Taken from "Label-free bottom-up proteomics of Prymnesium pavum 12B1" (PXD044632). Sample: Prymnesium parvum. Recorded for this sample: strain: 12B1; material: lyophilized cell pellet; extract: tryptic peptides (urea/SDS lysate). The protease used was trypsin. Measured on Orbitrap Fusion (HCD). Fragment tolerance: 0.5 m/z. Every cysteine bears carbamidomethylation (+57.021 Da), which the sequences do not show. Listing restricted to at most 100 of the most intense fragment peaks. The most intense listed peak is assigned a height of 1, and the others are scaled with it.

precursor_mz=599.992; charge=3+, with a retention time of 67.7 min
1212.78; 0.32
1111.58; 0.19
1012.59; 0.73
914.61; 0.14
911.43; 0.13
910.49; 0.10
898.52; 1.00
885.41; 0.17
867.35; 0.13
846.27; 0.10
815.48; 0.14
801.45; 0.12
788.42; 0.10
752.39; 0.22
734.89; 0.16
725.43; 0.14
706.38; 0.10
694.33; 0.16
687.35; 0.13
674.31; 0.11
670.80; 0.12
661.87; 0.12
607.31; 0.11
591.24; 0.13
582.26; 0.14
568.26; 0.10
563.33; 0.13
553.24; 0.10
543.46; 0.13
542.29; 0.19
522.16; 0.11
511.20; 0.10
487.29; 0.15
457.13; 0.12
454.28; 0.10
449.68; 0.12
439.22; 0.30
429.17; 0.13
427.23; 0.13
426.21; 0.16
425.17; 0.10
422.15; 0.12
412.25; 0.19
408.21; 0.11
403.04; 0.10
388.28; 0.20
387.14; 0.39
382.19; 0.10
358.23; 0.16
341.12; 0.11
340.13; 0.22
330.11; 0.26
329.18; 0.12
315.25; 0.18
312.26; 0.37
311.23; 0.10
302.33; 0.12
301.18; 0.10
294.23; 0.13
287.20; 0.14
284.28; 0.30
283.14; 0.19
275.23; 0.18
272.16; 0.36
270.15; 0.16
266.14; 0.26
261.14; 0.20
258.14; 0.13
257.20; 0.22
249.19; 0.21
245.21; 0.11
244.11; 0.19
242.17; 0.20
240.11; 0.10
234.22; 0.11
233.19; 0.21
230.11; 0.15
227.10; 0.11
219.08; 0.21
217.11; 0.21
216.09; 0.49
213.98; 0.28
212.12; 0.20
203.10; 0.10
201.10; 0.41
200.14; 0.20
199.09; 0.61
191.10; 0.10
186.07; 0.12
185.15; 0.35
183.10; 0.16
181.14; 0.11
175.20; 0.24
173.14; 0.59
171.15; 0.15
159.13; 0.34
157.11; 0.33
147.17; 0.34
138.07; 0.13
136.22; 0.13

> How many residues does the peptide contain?
The peptide has 17 residues.

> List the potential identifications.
{"(ac)-SSLGAQTVNPNAEVLKK": "confident, 99%"}

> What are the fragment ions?
147.17 [y1 +K], 275.23 [y2 +K], 487.29 [y4 +VL], 801.45 [y7 +NAE], 898.52 [y8 +P], 449.68 [y8 2+], 1012.59 [y9 +N], 1212.78 [y11 +TV], 670.80 [y12 2+ +Q], 734.89 [y14 2+ +GA], 330.11 [b3 +(ac)-SSL], 387.14 [b4 +G], 257.20 [y2-H2O], 199.09 [b2-H2O], 312.26 [b3-H2O], 568.26 [b6-H2O], 687.35 [y6 or b7], 1111.58 [b11 or y10]

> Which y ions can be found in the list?
y1, y2, y4, y7, y8, y9, y11, y12 and y14.

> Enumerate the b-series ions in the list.
b3 and b4.

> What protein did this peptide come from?
T-complex protein 1 subunit zeta (AB1Y20_017140, A0AB34I864), residues 2 to 18.